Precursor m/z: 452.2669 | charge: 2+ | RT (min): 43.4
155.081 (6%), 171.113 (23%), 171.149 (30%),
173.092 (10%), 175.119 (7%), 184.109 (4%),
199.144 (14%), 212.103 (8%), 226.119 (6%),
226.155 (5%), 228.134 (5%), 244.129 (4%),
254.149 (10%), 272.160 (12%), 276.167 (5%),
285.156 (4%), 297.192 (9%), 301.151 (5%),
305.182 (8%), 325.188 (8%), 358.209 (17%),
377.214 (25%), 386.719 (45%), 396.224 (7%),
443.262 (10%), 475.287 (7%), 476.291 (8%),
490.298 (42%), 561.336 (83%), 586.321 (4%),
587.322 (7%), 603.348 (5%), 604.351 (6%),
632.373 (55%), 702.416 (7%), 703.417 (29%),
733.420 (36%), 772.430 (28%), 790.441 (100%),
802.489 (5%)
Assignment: IGTAALTTR
Est. probability: 99%
Protein: Serine hydroxymethyltransferase (glyA, O66776)
Order taken from the database: none
Explained peaks: 175.12 = y(1); 276.17 = y(2); 377.21 = y(3); 490.30 = y(4); 561.34 = y(5); 632.37 = y(6); 733.42 = y(7); 790.44 = y(8); 171.11 = b(2); 272.16 = b(3); 358.21 = y(7)-H2O^2; 772.43 = y(8)-H2O; 386.72 = y(8)-H2O^2; 254.15 = b(3)-H2O; 325.19 = b(4)-H2O; 396.22 = b(5)-H2O; 443.26 = precursor-H2O^2; 155.08 = int(TA-H2O); 173.09 = int(TA); 226.12 = int(TAA-H2O); 244.13 = int(TAA); 301.15 = int(GTAA)
Probable second peptide in the scan: VVVQGITGK, charge 2, m/z 450.78; its peaks: 199.14 = b(2); 305.18 = y(3); 475.29 = y(5); 603.35 = y(6); 702.42 = y(7)

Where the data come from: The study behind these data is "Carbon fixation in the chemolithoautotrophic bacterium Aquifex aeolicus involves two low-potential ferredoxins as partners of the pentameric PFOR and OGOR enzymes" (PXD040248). Organism: Aquifex aeolicus. Sample details: strain: VF5; material: cells; medium: SME mineral medium with H2/CO2 and thiosulfate; time: late exponential phase; extract: soluble fraction. Digestion protease: trypsin. The measurements used Q Exactive as the mass spectrometer and HCD for fragmentation.